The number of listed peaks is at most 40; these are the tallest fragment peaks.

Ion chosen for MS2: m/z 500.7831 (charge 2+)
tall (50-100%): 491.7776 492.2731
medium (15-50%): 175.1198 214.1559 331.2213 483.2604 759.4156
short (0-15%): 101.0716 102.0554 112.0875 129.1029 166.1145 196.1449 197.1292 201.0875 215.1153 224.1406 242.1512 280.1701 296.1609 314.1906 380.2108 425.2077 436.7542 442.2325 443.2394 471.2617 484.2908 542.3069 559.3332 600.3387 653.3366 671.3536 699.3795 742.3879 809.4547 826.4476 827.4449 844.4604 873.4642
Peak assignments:
ion	m/z
prec-NH3++	492.2731
prec-H2O++	491.7776
y(1)	175.1198
a(2)	214.1559
y(6)	759.4156
y(2)	331.2213
y(6)-NH3	742.3879
y(5)-NH3	671.3536
y(4)-NH3	542.3069
b(2)	242.1512
imm R-NH3	112.0875
y(3)-NH3	443.2394
b(7) isotope	827.4449
int. AE	201.0875
b(7)	826.4476
y(7)++	436.7542
y(6)++	380.2108
b(2)-H2O	224.1406
imm E	102.0554
y(4)	559.3332
b(4)-NH3	425.2077
a(1)	101.0716
b(3)-NH3	296.1609
y(4)++	280.1701
b(4)	442.2325
Peptide candidates:
1. QLAEVERR (near certain, 99%)
Modifications: none; Elemental formula: C41H73N15O14; Share of listed intensity explained: 77%; Organism: Nitratidesulfovibrio vulgaris; Residues whose order the peaks leave open: A3-E4, V5-E6

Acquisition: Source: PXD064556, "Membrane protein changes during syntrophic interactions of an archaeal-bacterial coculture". The study covers Nitratidesulfovibrio vulgaris str. Hildenborough and Methanococcus maripaludis S2. The sample: material: whole cells; medium: CCMA medium, anaerobic, 37 °C; time: stationary phase. enzyme=trypsin. Note that the data were acquired on Orbitrap Exploris 480 with HCD fragmentation.